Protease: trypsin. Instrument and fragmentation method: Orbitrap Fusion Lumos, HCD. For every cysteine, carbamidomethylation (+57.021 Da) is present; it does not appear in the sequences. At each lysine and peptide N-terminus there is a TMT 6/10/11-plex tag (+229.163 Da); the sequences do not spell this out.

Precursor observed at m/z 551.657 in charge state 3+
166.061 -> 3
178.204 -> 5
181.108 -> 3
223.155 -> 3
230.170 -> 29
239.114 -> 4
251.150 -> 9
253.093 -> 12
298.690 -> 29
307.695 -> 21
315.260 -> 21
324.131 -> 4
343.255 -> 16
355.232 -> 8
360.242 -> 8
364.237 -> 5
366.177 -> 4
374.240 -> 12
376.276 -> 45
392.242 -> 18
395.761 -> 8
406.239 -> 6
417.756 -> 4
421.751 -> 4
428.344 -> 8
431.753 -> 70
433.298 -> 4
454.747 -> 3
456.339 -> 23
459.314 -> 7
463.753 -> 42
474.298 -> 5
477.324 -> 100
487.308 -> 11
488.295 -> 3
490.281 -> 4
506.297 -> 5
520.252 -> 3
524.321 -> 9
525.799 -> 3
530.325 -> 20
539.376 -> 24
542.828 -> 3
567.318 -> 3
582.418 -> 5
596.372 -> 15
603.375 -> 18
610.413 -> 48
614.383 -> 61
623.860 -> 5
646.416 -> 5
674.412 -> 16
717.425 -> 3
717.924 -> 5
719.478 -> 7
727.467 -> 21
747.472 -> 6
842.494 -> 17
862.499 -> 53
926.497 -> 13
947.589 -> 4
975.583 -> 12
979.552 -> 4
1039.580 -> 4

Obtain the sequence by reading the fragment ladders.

The precursor at m/z 551.657, charge 3+, has a neutral mass of 1651.949 Da.

Start at 19.018 (water plus a proton) and follow the y series from the C-terminus:
y1 376.276: +357.258 = K(+229.16)
y2 477.324: +101.048 = T
y3 614.383: +137.059 = H
y4 727.467: +113.084 = L/I
y5 842.494: +115.027 = D
y6 979.552: +137.058 = H
Step from the final y ion to the whole peptide (MH+): 673.40 = a stretch of undetermined residues

The b-ion series, read from the N-terminus, with a start of 1.007 (one proton):
b1 343.255: +342.248 = L/I with the terminal +229.16
b2 456.339: +113.084 = L/I
b3 603.375: +147.036 = M(+15.99)
b4 674.412: +71.037 = A
b6 926.497: +252.085 = possibly D + H (order not shown)
b7 1039.580: +113.083 = L/I
Last b ion to whole peptide (MH+, less water): 595.37 = a stretch of undetermined residues

The assignment is ILM[Oxidation]AHDIHTK, and calculation gives its mass as 1651.949 Da. The ladders do not distinguish L from I.

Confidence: high
What each peak is:
376.28 → y(1)
477.32 → y(2)
614.38 → y(3)
307.70 → y(3)++
727.47 → y(4)
364.24 → y(4)++
842.49 → y(5)
421.75 → y(5)++
979.55 → y(6)
490.28 → y(6)++
525.80 → y(7)++
343.26 → b(1)
456.34 → b(2)
603.38 → b(3)
674.41 → b(4)
406.24 → b(5)++
926.50 → b(6)
463.75 → b(6)++
1039.58 → b(7)
459.31 → y(2)-H2O
596.37 → y(3)-H2O
298.69 → y(3)-H2O++
355.23 → y(4)-H2O++
539.38 → b(3)-CH4SO
610.41 → b(4)-CH4SO
747.47 → b(5)-CH4SO
862.50 → b(6)-CH4SO
454.75 → b(6)-H2O++
975.58 → b(7)-CH4SO
315.26 → a(1)
428.34 → a(2)
646.42 → a(4)
530.33 → prec-CH4SO+++
223.16 → internal IH-CO
239.11 → internal HT
251.15 → internal IH
253.09 → internal HD
324.13 → internal AHD
366.18 → internal HDI
230.17 → cleaved tag